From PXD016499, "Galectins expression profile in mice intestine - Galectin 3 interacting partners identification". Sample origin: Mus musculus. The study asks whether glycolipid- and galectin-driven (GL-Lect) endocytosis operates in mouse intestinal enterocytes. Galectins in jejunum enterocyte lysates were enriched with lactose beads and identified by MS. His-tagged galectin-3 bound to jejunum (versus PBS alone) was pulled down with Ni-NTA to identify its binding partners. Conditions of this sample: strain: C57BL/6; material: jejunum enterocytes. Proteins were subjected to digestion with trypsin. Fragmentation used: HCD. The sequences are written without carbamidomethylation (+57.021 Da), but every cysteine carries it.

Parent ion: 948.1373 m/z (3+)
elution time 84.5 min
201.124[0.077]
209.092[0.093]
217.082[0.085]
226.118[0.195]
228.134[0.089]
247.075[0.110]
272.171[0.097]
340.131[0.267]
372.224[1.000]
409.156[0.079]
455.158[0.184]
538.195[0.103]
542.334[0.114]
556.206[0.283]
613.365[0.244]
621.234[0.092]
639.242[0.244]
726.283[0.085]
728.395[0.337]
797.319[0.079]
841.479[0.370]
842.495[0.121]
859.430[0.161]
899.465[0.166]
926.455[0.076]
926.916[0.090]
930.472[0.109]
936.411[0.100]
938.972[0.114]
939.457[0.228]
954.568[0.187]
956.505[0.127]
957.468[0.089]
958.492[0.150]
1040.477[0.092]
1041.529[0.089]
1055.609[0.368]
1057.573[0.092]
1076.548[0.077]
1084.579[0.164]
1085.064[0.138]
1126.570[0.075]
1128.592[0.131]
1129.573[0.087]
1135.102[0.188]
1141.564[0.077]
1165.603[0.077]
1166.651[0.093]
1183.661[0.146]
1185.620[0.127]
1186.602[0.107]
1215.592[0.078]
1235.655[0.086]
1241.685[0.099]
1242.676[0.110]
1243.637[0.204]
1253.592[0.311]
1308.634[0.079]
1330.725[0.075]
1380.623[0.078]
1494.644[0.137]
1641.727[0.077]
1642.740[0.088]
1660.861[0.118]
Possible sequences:
1) EPMDTTSAVIHSENFQTLLDAGLPQK 0.99
Calculated mass: 2841.3855 Da | Mass error: +1.6 ppm | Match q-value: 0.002 | From protein: Heterogeneous nuclear ribonucleoprotein Q (Syncrip, Q7TMK9) | Position in protein: 13-38 | Cleavage: one end was not made by the enzyme | Stretches of unproven order: E1-P2, M3-D4, S7-I10, S12-N14, G22-L23, P24-K26
Identified fragments:
- 372.224: y3
- 841.479: y8
- 1055.609: y10
- 728.395: y7
- 556.206: b5-H2O
- 340.131: b3-H2O
- 613.365: y6
- 226.118: internal PQ
- 1135.102: y21++
- 954.568: y9
- 455.158: b4-H2O
- 899.465: y16++
- 1084.579: y20++
- 1183.661: y11
- 1494.644: b14-H2O
- 1185.620: y22++
- 1660.861: y15
- 542.334: y5
- 247.075: internal MD
- 936.411: b17-NH3++
- 209.092: b2-H2O
- 1166.651: y11-NH3
- 1642.740: b15-H2O 13C
- 217.082: internal DT
- 1308.634: y24++
- 1380.623: b13-H2O
- 1641.727: b15-H2O
- 1330.725: y12
- 1126.570: y21-NH3++